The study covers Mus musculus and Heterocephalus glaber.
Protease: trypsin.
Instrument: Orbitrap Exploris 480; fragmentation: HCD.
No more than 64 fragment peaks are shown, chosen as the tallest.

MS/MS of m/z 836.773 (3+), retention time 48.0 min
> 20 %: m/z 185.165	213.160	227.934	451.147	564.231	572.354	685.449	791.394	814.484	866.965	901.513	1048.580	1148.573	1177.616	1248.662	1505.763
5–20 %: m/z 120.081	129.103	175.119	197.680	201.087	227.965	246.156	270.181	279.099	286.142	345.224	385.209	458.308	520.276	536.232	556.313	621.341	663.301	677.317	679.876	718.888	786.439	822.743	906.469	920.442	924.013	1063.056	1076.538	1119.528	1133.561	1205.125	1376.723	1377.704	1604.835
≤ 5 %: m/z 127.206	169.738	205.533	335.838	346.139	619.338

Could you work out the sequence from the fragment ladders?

The precursor ion at m/z 836.773 carries charge 3+, so its neutral mass is 2507.297 Da.

From a start of water plus a proton (19.018), the y ions read from the C-terminal end:
y1 175.119: +156.101 = R
y2 246.156: +71.037 = A
y3 345.224: +99.068 = V
y4 458.308: +113.084 = L/I
y5 572.354: +114.046 = N
y7 814.484: +242.130 = a gap that may be E + L/I, or K + N (this step gives no order)
y8 901.513: +87.029 = S
y9 1048.580: +147.067 = F
y10 1177.616: +129.036 = E
y11 1248.662: +71.046 = A
y12 1376.723: +128.061 = Q
y13 1505.763: +129.040 = E
y14 1604.835: +99.072 = V
Last y -> MH+ (whole peptide): 903.47 = a gap, left open

b series, read from the N-terminus, starting from a proton (1.007):
b2 213.160: +212.153 = a gap that may be L/I + V (this step gives no order)
b3 270.181: +57.021 = G
b4 385.209: +115.028 = D
b6 663.301: +278.092 = a gap that may be D + Y, or F + M, or M + M(+15.99) (this step gives no order)

b 663.301 plus y 1604.835 differs from the neutral mass plus two protons by 241.18 = a gap that may be K + L/I (this step gives no order)

Reading, N- to C-terminus: (212.153 Da)GD(278.092 Da)(241.18 Da)VEQAEFS(242.130 Da)NLVAR (unresolved stretches are given as masses). I and L are not distinguished.

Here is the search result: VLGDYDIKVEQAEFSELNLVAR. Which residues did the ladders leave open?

VL accounts for the 212.153 gap (calc. 212.152).
YD accounts for the 278.092 gap (calc. 278.090).
IK accounts for the 241.18 gap (calc. 241.179).
EL accounts for the 242.130 gap (calc. 242.127).
Its calculated mass is 2507.291 Da, and the precursor gives 2507.297.

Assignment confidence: 99%
Peak identities: imm F (120.081) | y1 (175.119) | a2 (185.165) | AE internal (201.087) | b2 (213.160) | y2 (246.156) | b3 (270.181) | DY internal (279.099) | LGD internal (286.142) | y3 (345.224) | b4 (385.209) | GDYD internal (451.147) | y4 (458.308) | YDIK internal (520.276) | y5 (572.354) | b6 (663.301) | y7 (814.484) | y15 2+ (866.965) | y8 (901.513) | y9 (1048.580) | y20 2+ (1148.573) | y10 (1177.616) | y21 2+ (1205.125) | y11 (1248.662) | y12 (1376.723) | y13 (1505.763) | y14 (1604.835)